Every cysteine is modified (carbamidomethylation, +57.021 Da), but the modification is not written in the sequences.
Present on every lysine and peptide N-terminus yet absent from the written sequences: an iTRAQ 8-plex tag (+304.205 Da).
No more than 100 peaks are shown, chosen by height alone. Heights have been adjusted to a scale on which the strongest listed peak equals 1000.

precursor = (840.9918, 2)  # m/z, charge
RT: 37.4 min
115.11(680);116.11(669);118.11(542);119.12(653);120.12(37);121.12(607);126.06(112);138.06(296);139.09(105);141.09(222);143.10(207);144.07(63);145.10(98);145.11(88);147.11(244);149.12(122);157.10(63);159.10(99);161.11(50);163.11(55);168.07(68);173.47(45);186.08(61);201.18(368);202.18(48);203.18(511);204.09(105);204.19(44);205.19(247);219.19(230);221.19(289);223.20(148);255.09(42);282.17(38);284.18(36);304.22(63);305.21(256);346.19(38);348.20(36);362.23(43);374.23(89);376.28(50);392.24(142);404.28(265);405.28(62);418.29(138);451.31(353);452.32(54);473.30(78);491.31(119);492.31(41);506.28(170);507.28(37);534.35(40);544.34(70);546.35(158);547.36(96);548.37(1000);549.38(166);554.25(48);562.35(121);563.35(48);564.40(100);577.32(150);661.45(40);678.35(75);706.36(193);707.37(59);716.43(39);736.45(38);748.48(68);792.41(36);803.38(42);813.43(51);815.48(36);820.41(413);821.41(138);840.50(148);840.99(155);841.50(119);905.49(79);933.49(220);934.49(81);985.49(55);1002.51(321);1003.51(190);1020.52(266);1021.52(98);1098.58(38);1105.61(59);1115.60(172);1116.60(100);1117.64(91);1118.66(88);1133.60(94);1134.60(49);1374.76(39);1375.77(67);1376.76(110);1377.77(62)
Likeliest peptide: SNAENISIPK
Estimated probability: 0.99
Formula: C59[13C]14H125N19[15N]2O23
Precursor mass error: +1.4 ppm
Cleavages seen: 9 of 9
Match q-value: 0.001
Order not shown by the fragments: none
Peak identities: 115.11 is reporter ion; 116.11 is reporter ion; 118.11 is reporter ion; 119.12 is reporter ion; 120.12 is reporter ion; 121.12 is reporter ion; 392.24 is b1; 451.31 is y1; 452.32 is y1+i; 506.28 is b2; 548.37 is y2; 577.32 is b3; 661.45 is y3; 706.36 is b4; 707.37 is b4+i; 748.48 is y4; 792.41 is a5; 803.38 is b5-17; 820.41 is b5; 821.41 is b5+i; 840.99 is p^2; 905.49 is a6; 933.49 is b6; 934.49 is b6+i; 1002.51 is b7-18; 1003.51 is b7-18+i; 1020.52 is b7; 1021.52 is b7+i; 1105.61 is a8; 1115.60 is b8-18; 1116.60 is b8-18+i; 1133.60 is b8; 1134.60 is b8+i

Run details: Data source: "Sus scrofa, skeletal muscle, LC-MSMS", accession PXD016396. Source species: Sus scrofa domesticus. Recorded for this sample: run type: fraction series; strain: Duroc x Landrace x Large White crossbred; material: longissimus dorsi skeletal muscle; multiplexed diets: control (1.31% lysine), lysine deficiency (0.83% lysine), lysine rescue, pooled reference; fraction: 12. Cleaved with trypsin. Instrument: Orbitrap Fusion, HCD.